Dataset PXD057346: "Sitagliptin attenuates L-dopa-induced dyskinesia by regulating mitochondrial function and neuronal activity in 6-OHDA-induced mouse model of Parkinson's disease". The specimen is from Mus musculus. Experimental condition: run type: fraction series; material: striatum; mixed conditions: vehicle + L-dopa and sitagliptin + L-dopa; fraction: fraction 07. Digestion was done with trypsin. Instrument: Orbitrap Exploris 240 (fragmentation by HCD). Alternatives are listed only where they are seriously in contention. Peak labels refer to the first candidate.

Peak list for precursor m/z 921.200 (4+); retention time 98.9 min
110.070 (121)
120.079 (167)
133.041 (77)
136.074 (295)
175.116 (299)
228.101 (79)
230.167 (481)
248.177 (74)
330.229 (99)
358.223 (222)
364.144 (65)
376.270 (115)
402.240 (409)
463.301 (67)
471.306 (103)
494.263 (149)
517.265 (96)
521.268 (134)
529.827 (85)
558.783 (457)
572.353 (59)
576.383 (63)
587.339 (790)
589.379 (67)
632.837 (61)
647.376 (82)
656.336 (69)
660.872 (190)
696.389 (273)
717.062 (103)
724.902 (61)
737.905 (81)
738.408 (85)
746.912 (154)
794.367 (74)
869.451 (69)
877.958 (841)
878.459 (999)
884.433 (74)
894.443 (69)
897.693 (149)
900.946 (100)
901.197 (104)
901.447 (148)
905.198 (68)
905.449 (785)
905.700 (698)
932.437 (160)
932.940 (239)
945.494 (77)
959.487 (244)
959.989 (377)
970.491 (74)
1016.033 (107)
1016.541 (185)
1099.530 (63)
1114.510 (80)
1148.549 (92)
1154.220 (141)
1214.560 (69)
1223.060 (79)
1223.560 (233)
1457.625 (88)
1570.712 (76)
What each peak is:
120.079	immonium F
133.041	immonium C(cam)
136.074	immonium Y
175.116	y_1
230.167	whole tag
330.229	a_1
358.223	b_1
364.144	internal-TFD
402.240	y_3
471.306	b_2
494.263	y_8(2+)
517.265	y_4
529.827	b_5(2+)
558.783	y_9(2+)
572.353	b_3
587.339	b_6(2+)
656.336	y_5-17
660.872	b_7(2+)
696.389	b_8(2+)
737.905	b_9-18(2+)
738.408	b_9-18(2+) 13C
746.912	b_9(2+)
869.451	b_11-17(2+)
877.958	b_11(2+)
878.459	b_11(2+) 13C
905.198	precursor-64(4+)
959.487	b_12(2+)
959.989	b_12(2+) 13C
970.491	y_8-17
1016.033	b_13(2+)
1016.541	b_13(2+) 13C
1099.530	y_9-17
1214.560	y_10-17
Hits:
- (tmt)-QITK(tmt)EDFATFDYILC(cam)M(ox)DESNLRDLNR 99%
Modified residues: a TMT 6/10/11-plex tag on the N-terminus, a TMT 6/10/11-plex tag on K4, carbamidomethylation on C15 and oxidation on M16 | Theoretical neutral mass: 3680.8220 Da | Explained intensity: 63% | Bond coverage: 16 of 25 | Source protein: Low molecular weight phosphotyrosine protein phosphatase (Acp1, Q9D358) | Location: 77-102 | Observed mass: 3680.771 Da | Order taken from the database: K4-E5, F10-D11, L14-D17, S19-R22, L24-N25